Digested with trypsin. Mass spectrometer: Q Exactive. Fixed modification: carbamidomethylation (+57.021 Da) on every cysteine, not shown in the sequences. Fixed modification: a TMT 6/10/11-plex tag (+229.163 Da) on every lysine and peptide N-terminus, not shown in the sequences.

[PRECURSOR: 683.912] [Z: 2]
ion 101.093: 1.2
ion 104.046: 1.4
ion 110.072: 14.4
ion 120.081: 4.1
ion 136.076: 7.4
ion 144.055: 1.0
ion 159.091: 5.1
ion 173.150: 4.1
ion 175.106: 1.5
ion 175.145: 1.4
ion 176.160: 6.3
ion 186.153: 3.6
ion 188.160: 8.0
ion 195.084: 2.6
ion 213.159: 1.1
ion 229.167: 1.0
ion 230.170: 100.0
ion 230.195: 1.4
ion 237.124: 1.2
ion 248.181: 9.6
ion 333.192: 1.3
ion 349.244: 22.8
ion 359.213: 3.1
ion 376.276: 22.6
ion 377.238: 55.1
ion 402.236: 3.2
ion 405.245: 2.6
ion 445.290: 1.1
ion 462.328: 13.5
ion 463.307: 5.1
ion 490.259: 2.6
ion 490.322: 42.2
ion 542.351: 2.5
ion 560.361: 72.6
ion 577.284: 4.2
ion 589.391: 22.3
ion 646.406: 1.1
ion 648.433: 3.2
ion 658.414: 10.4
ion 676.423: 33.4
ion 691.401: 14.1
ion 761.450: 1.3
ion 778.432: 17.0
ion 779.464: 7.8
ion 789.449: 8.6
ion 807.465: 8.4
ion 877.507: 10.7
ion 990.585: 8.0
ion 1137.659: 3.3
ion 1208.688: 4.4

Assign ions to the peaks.
imm F (120.081); LV internal (213.159); tag ion (230.170); a1 (349.244); y1 (376.276); b1 (377.238); a2 (462.328); y2 (463.307); b2 (490.322); y3-H2O (542.351); y3 (560.361); b3 (589.391); a4 (648.433); b4-H2O (658.414); b4 (676.423); y4 (691.401); y5 (778.432); a5 (779.464); b5-H2O (789.449); b5 (807.465); y6 (877.507); y7 (990.585)

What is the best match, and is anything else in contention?
1) FLVSMPSK [0.99]

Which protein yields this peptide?
Probable RNA-binding protein EIF1AD (EIF1AD, Q8N9N8), residues 49 to 56.